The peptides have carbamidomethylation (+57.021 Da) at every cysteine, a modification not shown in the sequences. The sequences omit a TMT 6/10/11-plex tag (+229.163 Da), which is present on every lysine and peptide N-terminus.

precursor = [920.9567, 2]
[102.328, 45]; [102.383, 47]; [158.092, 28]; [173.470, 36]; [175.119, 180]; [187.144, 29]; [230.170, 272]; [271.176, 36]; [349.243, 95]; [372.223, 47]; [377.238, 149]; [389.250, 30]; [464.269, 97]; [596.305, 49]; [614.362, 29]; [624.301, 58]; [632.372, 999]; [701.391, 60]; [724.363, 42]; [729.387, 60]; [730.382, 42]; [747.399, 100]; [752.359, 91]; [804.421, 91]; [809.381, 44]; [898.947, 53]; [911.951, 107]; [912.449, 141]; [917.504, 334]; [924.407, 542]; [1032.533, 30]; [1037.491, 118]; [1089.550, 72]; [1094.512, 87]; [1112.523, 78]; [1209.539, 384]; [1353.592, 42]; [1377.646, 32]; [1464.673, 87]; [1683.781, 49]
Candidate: FSCQGDIGN[+0.9840]GSVTLR
Est. probability: 99%
Competing matches: nothing close
Mods: deamidation on N9; Formula: C74[13C]4H126N21[15N]O27S; Monoisotopic mass: 1839.8988 Da; Share of listed intensity explained: 91%; Source protein: Proliferating cell nuclear antigen (CTHT_0061010, G0SF70); Protein's organism: Chaetomium thermophilum; Measured neutral mass: 1839.899 Da; Order not fixed by the main ion series: G10-S11, T13-L14
Matched peaks: {"y6": 632.372, "b6": 924.407, "b9": 1209.539, "y9": 917.504, "cleaved tag": 230.170, "y1": 175.119, "b1": 377.238, "precursor-NH3(2+)": 912.449, "b7": 1037.491, "precursor-H2O(2+)": 911.951, "y7": 747.399, "b2": 464.269, "a1": 349.243, "b4": 752.359, "y8": 804.421, "y14": 1464.673, "b8": 1094.512, "y11": 1089.550, "y7-H2O": 729.387, "b3": 624.301, "a3": 596.305, "y3-NH3": 372.223, "b5": 809.381, "a4": 724.363, "b11": 1353.592, "y2-NH3": 271.176, "y13": 1377.646, "y10": 1032.533, "y3": 389.250, "y6-H2O": 614.362, "y1-NH3": 158.092}

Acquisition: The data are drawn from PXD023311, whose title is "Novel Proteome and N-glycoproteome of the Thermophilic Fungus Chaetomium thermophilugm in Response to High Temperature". The sample material stems from Thermochaetoides thermophila. Proteolytic enzyme: trypsin. MS instrument: Q Exactive Plus | fragmentation: HCD.